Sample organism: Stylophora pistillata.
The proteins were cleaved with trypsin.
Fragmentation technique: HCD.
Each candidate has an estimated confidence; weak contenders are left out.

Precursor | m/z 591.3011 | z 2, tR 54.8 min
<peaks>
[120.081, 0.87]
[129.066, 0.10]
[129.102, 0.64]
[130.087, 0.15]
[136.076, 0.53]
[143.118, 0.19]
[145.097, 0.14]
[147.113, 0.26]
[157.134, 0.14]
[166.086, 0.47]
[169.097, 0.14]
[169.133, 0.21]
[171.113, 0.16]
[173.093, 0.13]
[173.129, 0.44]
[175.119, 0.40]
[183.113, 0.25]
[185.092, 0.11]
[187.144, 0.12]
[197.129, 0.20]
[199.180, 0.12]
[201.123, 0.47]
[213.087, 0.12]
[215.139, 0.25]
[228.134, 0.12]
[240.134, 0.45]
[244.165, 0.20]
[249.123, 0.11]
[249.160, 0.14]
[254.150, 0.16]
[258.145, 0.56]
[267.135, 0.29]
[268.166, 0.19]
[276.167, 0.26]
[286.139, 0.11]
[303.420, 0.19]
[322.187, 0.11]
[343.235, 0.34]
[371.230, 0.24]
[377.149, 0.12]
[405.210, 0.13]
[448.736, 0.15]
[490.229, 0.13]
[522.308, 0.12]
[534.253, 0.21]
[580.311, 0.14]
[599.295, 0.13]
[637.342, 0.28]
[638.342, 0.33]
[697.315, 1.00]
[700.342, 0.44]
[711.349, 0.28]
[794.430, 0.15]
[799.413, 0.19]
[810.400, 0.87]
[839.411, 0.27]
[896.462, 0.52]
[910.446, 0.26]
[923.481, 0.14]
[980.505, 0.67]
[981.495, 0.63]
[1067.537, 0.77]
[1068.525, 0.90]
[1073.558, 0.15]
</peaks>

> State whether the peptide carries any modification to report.
Negative.

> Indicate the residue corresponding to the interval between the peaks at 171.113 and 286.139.
gap=115.026; residue=aspartate (D); residue mass=115.027

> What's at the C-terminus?
Arginine, written R.

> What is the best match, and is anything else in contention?
IGDPVTYNFR - 0.99

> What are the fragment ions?
y1 = 175.119, y2 = 322.187, y4 = 599.295, y5 = 700.342, y6 = 799.413, y7 = 896.462, y7(2+) = 448.736, b2 = 171.113, b3 = 286.139, a2 = 143.118, a3 = 258.145, immonium F = 120.081, immonium Y = 136.076
Another precursor seems to contribute: ISGLIYEETR (2+, m/z 590.82): b2 = 201.123, y2 = 276.167, b4 = 371.230, y3 = 405.210, y4 = 534.253, y5 = 697.315, y6 = 810.400, y7 = 923.481, y8 = 980.505, y9 = 1067.537